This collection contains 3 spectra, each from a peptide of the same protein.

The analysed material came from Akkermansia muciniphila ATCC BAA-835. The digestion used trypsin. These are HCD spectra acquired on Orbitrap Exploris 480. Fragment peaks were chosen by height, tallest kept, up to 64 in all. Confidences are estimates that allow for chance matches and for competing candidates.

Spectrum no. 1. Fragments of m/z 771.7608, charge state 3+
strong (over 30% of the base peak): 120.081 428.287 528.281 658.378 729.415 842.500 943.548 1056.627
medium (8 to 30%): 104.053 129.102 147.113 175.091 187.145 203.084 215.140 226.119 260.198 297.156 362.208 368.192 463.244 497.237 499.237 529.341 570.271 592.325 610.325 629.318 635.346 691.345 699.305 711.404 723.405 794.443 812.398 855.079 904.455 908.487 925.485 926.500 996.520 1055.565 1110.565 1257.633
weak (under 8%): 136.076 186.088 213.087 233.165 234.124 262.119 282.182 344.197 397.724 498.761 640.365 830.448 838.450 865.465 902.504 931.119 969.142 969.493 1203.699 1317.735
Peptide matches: {"MAPQAAELLANFITLAETPALK": "probable, 90%"}
Peaks accounted for:
immonium M: 104.053
immonium F: 120.081
y1-H2O: 129.102
y1: 147.113
a2: 175.091
internal AN: 186.088
internal IT-CO: 187.145
b2: 203.084
internal IT: 215.140
internal PQ: 226.119
internal NF-CO: 234.124
y2: 260.198
internal NF: 262.119
internal PAL: 282.182
internal APQ: 297.156
internal FIT-H2O: 344.197
internal FIT: 362.208
internal APQA: 368.192
y4: 428.287
internal PQAAE: 497.237
b5: 499.237
y5: 529.341
b6: 570.271
internal PQAAEL: 610.325
y6-H2O: 640.365
y6: 658.378
y7-H2O: 711.404
y7: 729.415
b8: 812.398
y8: 842.500
b9: 925.485
y9: 943.548
b10: 996.520
y10: 1056.627
b11: 1110.565
y11: 1203.699
b12: 1257.633
y12: 1317.735

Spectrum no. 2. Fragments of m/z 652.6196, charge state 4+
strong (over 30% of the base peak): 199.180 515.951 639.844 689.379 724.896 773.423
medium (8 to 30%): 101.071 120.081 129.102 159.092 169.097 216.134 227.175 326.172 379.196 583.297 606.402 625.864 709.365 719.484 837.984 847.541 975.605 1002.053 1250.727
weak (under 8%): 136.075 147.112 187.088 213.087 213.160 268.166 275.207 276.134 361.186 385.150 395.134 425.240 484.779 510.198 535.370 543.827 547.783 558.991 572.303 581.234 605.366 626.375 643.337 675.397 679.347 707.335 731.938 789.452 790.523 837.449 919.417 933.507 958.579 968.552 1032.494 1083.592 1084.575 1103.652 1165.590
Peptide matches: {"LISKYPGSSPDLVFQQGALAFLKK": "secure, 99%"}
Peaks accounted for:
immonium Q: 101.071
immonium F: 120.081
y1-H2O: 129.102
immonium Y: 136.075
y1: 147.112
a2: 199.180
b2: 227.175
y2: 275.207
internal PDL: 326.172
internal SKY-H2O: 361.186
internal SKY: 379.196
internal PDLV: 425.240
y4: 535.370
y10-NH3²⁺: 543.827
y15³⁺: 558.991
b5: 605.366
y5: 606.402
y11²⁺: 625.864
y12²⁺: 675.397
y6: 719.484
y13²⁺: 731.938
y14²⁺: 789.452
y7: 790.523
y15²⁺: 837.984
y8: 847.541
b9: 933.507
y9-NH3: 958.579
y9: 975.605
y19²⁺: 1002.053
y20²⁺: 1083.592
y10: 1103.652
y11: 1250.727

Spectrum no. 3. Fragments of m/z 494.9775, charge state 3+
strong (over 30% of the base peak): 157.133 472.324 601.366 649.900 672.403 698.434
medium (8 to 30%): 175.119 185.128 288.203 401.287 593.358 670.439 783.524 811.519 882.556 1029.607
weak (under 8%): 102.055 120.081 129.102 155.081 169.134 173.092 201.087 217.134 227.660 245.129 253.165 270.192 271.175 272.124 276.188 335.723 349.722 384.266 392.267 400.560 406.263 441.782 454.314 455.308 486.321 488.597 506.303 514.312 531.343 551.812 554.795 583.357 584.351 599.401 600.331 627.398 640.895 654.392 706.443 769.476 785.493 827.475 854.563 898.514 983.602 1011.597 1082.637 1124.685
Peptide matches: {"AIIRPFLAEALIR": "secure, 99%"}
Peaks accounted for:
immonium E: 102.055
immonium F: 120.081
a2: 157.133
internal AE-CO: 173.092
y1: 175.119
b2: 185.128
internal AE: 201.087
internal PF-CO: 217.134
b4²⁺: 227.660
internal PF: 245.129
y2-H2O: 270.192
y2-NH3: 271.175
internal AEA: 272.124
b5²⁺: 276.188
y2: 288.203
b6²⁺: 349.722
y3: 401.287
b7²⁺: 406.263
b8²⁺: 441.782
b4: 454.314
y4: 472.324
b9²⁺: 506.303
internal IRPF: 514.312
y5-H2O: 583.357
y10²⁺: 593.358
y5: 601.366
y11-H2O²⁺: 640.895
y11²⁺: 649.900
y6-H2O: 654.392
a6: 670.439
y6: 672.403
b6: 698.434
y12²⁺: 706.443
a7: 783.524
y7: 785.493
b7: 811.519
a8: 854.563
b8: 882.556
a9: 983.602
b9: 1011.597
y9: 1029.607
b10: 1082.637

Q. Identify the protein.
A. TPR repeat-containing protein (Amuc_0466, B2UNJ2).

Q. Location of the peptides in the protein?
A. AIIRPFLAEALIR (88-100), LISKYPGSSPDLVFQQGALAFLKK (419-442), MAPQAAELLANFITLAETPALK (512-533).

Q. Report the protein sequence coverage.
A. Covered: 59 of 884 residues = 7%.